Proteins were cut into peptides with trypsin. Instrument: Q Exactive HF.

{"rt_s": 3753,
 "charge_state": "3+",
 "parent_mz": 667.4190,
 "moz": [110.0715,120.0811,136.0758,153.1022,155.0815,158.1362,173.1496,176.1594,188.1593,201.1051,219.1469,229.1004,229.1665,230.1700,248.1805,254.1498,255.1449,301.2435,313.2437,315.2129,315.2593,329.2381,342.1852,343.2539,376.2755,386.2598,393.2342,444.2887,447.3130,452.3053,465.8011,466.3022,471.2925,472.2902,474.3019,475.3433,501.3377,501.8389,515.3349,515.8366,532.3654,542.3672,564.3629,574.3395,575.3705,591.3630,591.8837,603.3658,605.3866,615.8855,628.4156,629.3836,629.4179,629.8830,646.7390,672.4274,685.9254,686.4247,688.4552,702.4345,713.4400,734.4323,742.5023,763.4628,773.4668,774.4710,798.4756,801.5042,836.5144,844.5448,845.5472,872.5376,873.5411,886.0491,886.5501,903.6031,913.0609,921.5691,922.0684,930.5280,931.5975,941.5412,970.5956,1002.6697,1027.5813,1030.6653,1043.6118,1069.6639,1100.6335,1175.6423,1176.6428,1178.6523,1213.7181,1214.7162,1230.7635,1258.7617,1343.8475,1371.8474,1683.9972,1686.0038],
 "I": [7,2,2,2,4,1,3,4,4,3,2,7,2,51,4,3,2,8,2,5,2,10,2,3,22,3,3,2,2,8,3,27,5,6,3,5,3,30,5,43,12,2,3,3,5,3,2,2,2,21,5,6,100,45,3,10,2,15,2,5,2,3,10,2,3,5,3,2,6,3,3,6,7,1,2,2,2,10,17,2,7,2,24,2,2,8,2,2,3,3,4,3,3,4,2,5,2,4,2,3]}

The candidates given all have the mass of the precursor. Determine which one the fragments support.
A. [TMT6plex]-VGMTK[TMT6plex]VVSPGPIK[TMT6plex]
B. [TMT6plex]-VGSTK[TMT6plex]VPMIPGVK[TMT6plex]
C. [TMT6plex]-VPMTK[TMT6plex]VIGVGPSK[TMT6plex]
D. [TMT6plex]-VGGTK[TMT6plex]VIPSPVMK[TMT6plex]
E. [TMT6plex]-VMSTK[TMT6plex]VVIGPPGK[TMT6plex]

Option B.

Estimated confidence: 99%
Marked peaks: 155.0815 -> int PG | 201.1051 -> int PM-28 | 229.1004 -> int PM | 230.1700 -> intact tag | 254.1498 -> int PGV | 301.2435 -> a1 | 315.2129 -> y4(2+) | 329.2381 -> b1 | 342.1852 -> int PMI | 376.2755 -> y1 | 386.2598 -> b2 | 466.3022 -> b5(2+) | 475.3433 -> y2 | 515.3349 -> y3-17 | 515.8366 -> b6(2+) | 532.3654 -> y3 | 564.3629 -> b7(2+) | 574.3395 -> b4 | 603.3658 -> int GSTK[TMT6plex] | 629.4179 -> y4 | 629.8830 -> b8(2+) | 686.4247 -> b9(2+) | 742.5023 -> y5 | 763.4628 -> b11(2+) | 836.5144 -> y12(2+) | 873.5411 -> y6 | 903.6031 -> a5 | 931.5975 -> b5 | 970.5956 -> y7 | 1002.6697 -> a6 | 1030.6653 -> b6 | 1069.6639 -> y8 | 1230.7635 -> a8 | 1258.7617 -> b8 | 1343.8475 -> a9 | 1371.8474 -> b9